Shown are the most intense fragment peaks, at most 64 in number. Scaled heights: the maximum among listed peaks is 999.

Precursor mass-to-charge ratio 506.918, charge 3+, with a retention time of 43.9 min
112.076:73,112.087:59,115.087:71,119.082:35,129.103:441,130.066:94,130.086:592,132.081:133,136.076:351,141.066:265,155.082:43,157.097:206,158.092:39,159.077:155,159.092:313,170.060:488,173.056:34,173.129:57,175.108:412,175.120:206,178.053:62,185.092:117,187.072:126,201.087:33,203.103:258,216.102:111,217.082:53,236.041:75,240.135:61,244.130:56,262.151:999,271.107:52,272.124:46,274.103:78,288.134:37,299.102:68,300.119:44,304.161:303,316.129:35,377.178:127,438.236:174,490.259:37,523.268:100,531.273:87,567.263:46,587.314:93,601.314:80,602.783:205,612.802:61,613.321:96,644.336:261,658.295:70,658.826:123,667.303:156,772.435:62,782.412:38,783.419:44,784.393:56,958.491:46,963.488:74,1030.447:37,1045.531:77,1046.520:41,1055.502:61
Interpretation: TTDGVSGEKGPLN[Deamidated]SR, probability 99%
PTMs: deamidation on N13
Molecular formula: C61H103N19O26
Calculated mass: 1517.7322 Da
From protein: Uncharacterized protein (LtaPh_3120300, A0A640KQ07)
Measured neutral mass: 1517.732 Da
Order not shown by the fragments: G4-V5, G7-E8
Marked peaks: y1 175.120, y2 262.151, y3 377.178, y4 490.259, y5 587.314, y6 644.336, y7 772.435, y9 958.491, y10 1045.531, y10++ 523.268, y12++ 601.314, y13++ 658.826, b2 203.103, y1-NH3 158.092, b2-H2O 185.092, b3-H2O 300.119, a2 175.108, internal GVS 244.130, internal DGV 272.124, internal TDG 274.103, Imm-R-NH3 112.087

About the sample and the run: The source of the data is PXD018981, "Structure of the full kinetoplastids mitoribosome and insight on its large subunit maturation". Species in the dataset: Leishmania tarentolae and Trypanosoma cruzi cruzi. The proteins underwent trypsin digestion. The measurements used Q Exactive as the mass spectrometer and HCD for fragmentation.